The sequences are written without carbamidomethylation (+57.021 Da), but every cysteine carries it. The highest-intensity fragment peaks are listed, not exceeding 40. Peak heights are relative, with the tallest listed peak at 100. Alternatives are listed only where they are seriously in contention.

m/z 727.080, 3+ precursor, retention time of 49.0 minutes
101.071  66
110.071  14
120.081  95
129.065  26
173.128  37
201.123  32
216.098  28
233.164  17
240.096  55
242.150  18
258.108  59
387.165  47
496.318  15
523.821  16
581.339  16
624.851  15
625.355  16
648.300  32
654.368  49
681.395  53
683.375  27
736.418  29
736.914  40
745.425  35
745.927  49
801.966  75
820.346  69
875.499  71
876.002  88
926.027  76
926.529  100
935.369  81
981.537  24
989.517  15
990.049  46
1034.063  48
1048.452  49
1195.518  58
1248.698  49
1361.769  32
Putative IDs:
1. LSQTFLQLSDGDKKTLTRK [90%]
Elemental formula: C95H163N27O31
Theoretical neutral mass: 2178.2008 Da
Intensity explained: 63%
Protein match: Dedicator of cytokinesis protein 2 (DOCK2, Q92608)
Location: 1783-1801
Organism: Homo sapiens
Order not shown by the fragments: L1-S2, G11-K19
Marked peaks: 101.071: imm(Q) | 120.081: imm(F) | 173.128: a2 | 201.123: b2 | 216.098: internal SQ | 242.150: internal LQ | 523.821: y9++ | 581.339: y10++ | 624.851: y11++ | 625.355: y11++ iso1 | 681.395: y12++ | 736.418: y13-H2O++ | 736.914: y13-NH3++ | 745.425: y13++ | 745.927: y13++ iso1 | 801.966: y14++ | 875.499: y15++ | 876.002: y15++ iso1 | 926.027: y16++ | 926.529: y16++ iso1 | 981.537: y17-NH3++ | 990.049: y17++ | 1248.698: y11 | 1361.769: y12

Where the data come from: Biological source: Homo sapiens. Sample details: extract: diGly (K-epsilon-GG) ubiquitin remnant enrichment; method: triplex SILAC (light/medium/heavy), basic reversed-phase fractionation, Q Exactive; silac mix: light lenalidomide 1 uM, medium lenalidomide 0.1 uM, heavy DMSO; fraction: 3. The digestion used trypsin. Fragmented by HCD.